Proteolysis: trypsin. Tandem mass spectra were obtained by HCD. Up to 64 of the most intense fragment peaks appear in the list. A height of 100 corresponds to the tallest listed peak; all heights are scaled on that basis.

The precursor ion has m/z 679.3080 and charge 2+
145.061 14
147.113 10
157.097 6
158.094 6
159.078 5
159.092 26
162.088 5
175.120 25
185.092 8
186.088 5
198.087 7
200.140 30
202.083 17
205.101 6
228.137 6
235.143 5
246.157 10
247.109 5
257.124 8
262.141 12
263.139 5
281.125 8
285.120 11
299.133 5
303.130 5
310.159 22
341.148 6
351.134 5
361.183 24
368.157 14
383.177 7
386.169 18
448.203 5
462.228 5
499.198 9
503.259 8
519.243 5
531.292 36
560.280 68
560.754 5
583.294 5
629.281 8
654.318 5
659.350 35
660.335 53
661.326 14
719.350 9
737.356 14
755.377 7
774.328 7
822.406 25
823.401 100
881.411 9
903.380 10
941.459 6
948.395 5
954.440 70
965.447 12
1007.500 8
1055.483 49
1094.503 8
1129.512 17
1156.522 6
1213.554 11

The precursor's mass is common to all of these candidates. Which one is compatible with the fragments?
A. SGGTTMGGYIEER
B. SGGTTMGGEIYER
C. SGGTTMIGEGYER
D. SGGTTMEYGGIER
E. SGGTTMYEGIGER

Candidate E.

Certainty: 99%
Peak assignments:
823.401	y7
954.440	y8
660.335	y6
1055.483	y9
531.292	y5
175.120	y1
361.183	y3
386.169	b5-18
202.083	b3
145.061	b2
1213.554	y11
285.120	b4-18
1156.522	y10
158.094	y1-17
228.137	int. GIG
159.078	int. GT
519.243	y9-18^2
303.130	b4